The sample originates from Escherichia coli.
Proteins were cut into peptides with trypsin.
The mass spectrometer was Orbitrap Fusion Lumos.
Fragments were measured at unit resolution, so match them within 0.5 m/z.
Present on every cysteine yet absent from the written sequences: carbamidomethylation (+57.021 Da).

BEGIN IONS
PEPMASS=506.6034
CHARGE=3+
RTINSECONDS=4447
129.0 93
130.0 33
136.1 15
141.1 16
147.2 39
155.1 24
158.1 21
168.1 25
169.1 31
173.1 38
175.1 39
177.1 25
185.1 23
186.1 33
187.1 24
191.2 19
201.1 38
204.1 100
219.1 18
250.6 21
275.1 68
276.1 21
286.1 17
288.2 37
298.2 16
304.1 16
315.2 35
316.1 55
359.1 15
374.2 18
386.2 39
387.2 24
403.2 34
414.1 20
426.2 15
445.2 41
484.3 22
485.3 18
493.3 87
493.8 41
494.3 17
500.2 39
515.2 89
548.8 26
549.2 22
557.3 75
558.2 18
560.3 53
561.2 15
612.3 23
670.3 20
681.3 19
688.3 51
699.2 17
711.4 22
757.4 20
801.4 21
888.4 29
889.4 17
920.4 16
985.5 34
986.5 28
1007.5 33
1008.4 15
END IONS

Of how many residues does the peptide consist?
15 amino acid residues.

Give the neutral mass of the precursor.
By the relation M = (m/z − 1.00728) × 3, M is 1516.788 Da.

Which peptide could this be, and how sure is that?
{"QGFAEPSLKDAVAGK": "99%"}

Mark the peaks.
y1-H2O 129.0, y1 147.2, a2 158.1, b2-H2O 168.1, b2 186.1, y2 204.1, y3 275.1, b7++ 359.1, y4 374.2, y5 or y9++ 445.2, y10-H2O++ 484.3, y10++ 493.3, b5-H2O 515.2, y11-H2O++ 548.8, y6 560.3, y6 M+1 561.2, b6-H2O 612.3, y7-H2O 670.3, y7 688.3, b7-H2O 699.2, y8 801.4, y9 888.4, y9 M+1 889.4, y10 985.5

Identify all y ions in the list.
y1, y2, y3, y4, y6, y7, y8, y9 and y10.

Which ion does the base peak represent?
m/z 204.1 is assigned as y2, that is, the last 2 residues (GK), charge 1+.

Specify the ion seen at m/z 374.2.
m/z 374.2 is due to y4, that is, the last 4 residues (VAGK), charge 1+.